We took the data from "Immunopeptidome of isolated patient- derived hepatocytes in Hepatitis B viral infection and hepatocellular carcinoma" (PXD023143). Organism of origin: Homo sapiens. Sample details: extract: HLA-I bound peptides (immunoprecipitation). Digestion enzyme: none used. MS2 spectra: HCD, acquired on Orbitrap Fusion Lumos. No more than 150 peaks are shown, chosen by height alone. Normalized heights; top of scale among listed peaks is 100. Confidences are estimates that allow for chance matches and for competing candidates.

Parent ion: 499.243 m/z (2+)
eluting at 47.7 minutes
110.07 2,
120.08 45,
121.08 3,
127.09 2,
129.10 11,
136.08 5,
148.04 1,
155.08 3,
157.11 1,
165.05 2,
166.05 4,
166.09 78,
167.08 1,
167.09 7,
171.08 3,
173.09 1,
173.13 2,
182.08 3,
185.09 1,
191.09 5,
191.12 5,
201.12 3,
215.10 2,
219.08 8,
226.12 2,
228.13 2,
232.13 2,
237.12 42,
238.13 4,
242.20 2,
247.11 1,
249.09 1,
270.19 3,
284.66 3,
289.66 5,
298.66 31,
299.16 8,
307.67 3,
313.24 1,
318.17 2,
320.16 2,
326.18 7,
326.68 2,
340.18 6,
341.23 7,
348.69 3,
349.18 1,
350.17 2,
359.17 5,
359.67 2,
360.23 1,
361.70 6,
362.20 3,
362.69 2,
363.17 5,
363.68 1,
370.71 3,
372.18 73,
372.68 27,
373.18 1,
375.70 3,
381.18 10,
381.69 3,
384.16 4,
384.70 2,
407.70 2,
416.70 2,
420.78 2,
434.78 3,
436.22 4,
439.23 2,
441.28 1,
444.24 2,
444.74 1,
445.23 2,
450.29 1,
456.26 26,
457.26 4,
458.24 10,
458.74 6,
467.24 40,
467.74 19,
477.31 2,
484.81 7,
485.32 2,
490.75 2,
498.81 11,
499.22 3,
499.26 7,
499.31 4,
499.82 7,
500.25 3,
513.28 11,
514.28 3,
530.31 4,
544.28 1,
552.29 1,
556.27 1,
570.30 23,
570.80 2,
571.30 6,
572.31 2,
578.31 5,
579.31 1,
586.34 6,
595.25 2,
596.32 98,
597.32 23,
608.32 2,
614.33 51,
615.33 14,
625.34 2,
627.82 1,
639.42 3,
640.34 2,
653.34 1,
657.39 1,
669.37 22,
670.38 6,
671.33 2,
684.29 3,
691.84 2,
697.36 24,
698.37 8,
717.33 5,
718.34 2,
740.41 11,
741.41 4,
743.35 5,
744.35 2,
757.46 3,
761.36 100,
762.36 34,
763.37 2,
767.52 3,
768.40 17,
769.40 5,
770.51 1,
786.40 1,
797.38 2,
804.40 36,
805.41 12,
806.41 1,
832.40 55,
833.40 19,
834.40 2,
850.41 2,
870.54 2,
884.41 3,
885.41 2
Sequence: RIADGTM(ox)AF - 99%
Chemical formula: C42H68N12O14S; Theoretical neutral mass: 996.4699 Da; Share of listed intensity explained: 74%; Cleavages seen: 7 of 8; Protein: Homogentisate 1,2-dioxygenase (HGD, Q93099); Taxon: Homo sapiens
What each peak is: 166.09: y1 | 237.12: y2 | 384.16: y3 | 270.19: b2 | 341.23: b3 | 456.26: b4 | 513.28: b5 | 614.33: b6 | 307.67: b6^2 | 761.36: b7 | 381.18: b7^2 | 832.40: b8 | 416.70: b8^2 | 320.16: y3-CH4SO | 439.23: b4-NH3 | 596.32: b6-H2O | 298.66: b6-H2O^2 | 697.36: b7-CH4SO | 743.35: b7-H2O | 372.18: b7-H2O^2 | 768.40: b8-CH4SO | 407.70: b8-H2O^2 | 242.20: a2 | 313.24: a3 | 586.34: a6 | 804.40: a8 | 467.24: p-CH4SO^2 | 191.09: int(M(ox)A-CO) | 219.08: int(M(ox)A) | 249.09: int(TM(ox)) | 120.08: imm(F) | 121.08: imm(F) iso1 | 167.09: y1 iso1 | 238.13: y2 iso1 | 299.16: b6-H2O^2 iso1 | 372.68: b7-H2O^2 iso1 | 373.18: b7-H2O^2 iso2 | 381.69: b7^2 iso1 | 457.26: b4 iso1 | 467.74: p-CH4SO^2 iso1 | 514.28: b5 iso1 | 597.32: b6-H2O iso1 | 615.33: b6 iso1 | 698.37: b7-CH4SO iso1 | 744.35: b7-H2O iso1 | 762.36: b7 iso1 | 763.37: b7 iso2 | 769.40: b8-CH4SO iso1 | 805.41: a8 iso1 | 806.41: a8 iso2 | 833.40: b8 iso1 | 834.40: b8 iso2
Another precursor seems to contribute: KLLGNIKNV (2+), giving 232.13: y2 | 360.23: y3 | 639.42: b6 | 757.46: y7 | 767.52: b7 | 870.54: y8